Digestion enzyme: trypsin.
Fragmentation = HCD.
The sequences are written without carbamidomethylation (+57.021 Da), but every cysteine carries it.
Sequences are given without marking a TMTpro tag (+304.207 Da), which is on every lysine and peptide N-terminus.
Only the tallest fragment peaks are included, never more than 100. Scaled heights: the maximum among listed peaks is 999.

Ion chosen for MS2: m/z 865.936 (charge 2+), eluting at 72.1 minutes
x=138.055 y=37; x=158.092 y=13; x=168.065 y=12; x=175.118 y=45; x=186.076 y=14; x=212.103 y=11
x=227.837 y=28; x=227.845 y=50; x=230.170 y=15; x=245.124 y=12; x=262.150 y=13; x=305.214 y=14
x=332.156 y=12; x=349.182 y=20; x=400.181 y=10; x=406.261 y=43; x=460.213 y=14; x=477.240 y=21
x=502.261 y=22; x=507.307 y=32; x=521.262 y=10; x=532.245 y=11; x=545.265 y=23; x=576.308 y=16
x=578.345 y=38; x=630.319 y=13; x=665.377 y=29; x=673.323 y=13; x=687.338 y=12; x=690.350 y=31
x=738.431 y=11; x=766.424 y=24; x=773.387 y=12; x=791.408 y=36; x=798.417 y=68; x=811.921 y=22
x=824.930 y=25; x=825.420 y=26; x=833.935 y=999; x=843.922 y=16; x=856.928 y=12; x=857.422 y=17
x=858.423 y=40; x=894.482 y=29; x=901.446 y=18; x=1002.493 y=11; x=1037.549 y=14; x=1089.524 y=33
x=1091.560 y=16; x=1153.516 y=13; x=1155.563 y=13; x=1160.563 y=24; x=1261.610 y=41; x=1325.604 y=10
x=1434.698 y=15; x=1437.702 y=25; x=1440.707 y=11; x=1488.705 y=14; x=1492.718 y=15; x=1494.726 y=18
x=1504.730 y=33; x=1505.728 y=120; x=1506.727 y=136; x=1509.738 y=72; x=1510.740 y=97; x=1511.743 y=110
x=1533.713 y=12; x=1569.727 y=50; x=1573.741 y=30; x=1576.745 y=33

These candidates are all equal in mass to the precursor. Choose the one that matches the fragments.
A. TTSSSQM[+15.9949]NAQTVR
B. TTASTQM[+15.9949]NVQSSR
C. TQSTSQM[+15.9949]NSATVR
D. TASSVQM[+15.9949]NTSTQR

Result: B, TTASTQM[+15.9949]NVQSSR.

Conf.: very high, 99%
Peak assignments: y1-17 = 158.092, y1 = 175.118, y2-17 = 245.124, y2 = 262.150, intact tag = 305.214, y3-17 = 332.156, y3 = 349.182, b1 = 406.261, y4-17 = 460.213, y4 = 477.240, b2 = 507.307, y5 = 576.308, b3 = 578.345, b4 = 665.377, y6-17 = 673.323, y6 = 690.350, a5 = 738.431, b5 = 766.424, y7-64 = 773.387, parent-64^2 = 833.935, parent-18^2 = 856.928, parent-17^2 = 857.422, b6 = 894.482, y8-64 = 901.446, y9-64 = 1002.493, y10-64 = 1089.524, b8-64 = 1091.560, y10 = 1153.516, b8 = 1155.563, y11-64 = 1160.563, y12-64 = 1261.610, y12 = 1325.604